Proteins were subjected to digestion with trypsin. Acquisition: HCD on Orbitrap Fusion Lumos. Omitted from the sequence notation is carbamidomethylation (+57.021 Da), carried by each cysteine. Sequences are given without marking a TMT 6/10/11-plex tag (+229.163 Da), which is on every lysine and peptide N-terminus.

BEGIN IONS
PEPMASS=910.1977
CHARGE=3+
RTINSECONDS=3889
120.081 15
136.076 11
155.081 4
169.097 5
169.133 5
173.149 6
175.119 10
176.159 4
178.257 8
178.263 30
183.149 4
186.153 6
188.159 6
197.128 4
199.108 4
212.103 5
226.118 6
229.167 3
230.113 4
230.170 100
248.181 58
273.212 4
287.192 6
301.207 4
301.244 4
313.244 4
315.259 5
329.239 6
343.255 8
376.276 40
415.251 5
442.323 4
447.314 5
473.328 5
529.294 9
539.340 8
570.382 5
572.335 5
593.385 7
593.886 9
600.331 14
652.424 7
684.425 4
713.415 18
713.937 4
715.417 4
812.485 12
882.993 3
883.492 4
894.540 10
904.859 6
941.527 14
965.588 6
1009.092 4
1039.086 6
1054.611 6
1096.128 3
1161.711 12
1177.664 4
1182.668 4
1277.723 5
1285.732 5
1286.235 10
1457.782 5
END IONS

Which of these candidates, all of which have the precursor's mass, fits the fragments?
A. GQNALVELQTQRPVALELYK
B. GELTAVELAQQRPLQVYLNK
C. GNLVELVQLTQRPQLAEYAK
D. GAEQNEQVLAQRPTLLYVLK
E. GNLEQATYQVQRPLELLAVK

A.

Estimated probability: 99%
Fragment assignments: intact tag at 230.170; y1 at 376.276; b5 at 713.415; b7 at 941.527; b4 at 600.331; b6 at 812.485; y8 at 1161.711; immonium Y at 136.076; b3 at 529.294; y2 at 539.340; y3 at 652.424; y6 at 965.588; b8 at 1054.611; b1 at 287.192; b17(2+) at 1039.086; a4 at 572.335; b2 at 415.251; b9 at 1182.668